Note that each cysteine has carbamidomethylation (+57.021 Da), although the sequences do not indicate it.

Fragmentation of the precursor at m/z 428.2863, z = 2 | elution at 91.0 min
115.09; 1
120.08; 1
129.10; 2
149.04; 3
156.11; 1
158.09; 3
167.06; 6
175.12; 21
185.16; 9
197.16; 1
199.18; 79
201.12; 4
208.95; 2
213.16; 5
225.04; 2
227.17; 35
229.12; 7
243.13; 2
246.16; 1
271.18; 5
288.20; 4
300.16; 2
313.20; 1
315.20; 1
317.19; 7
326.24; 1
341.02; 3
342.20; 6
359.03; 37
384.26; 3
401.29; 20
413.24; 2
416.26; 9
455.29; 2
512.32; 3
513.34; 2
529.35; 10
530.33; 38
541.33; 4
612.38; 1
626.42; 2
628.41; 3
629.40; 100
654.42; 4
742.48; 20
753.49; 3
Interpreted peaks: y5 (629.40), a2 (199.18), y4 (530.33), b2 (227.17), y1 (175.12), y6 (742.48), y3 (401.29), LV-CO internal (185.16), VE internal (229.12), LVE internal (342.20), y2-NH3 (271.18), LV internal (213.16), VE-CO internal (201.12), y2 (288.20), y4-H2O (512.32), y1-NH3 (158.09), y3-NH3 (384.26), EL internal (243.13), b4 (455.29), y5-NH3 (612.38), y5++ (315.20), b3 (326.24)
Shortlist:
#1 LLVELIR (0.70)
#2 ILVELLR (0.25)
Measured neutral mass: 854.558 Da

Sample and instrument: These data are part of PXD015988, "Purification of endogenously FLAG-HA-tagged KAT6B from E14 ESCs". The sample was taken from Mus musculus. Recorded for this sample: strain: E14 embryonic stem cells; material: nuclear extract; genotype: endogenous N-terminal FLAG-HA-tagged Kat6b; treatment: FLAG affinity purification, bait KAT6B; extract: anti-FLAG pull-down eluate, in-gel trypsin digest. enzyme=trypsin. Fragmentation was carried out by HCD, with Orbitrap Fusion Lumos as the instrument.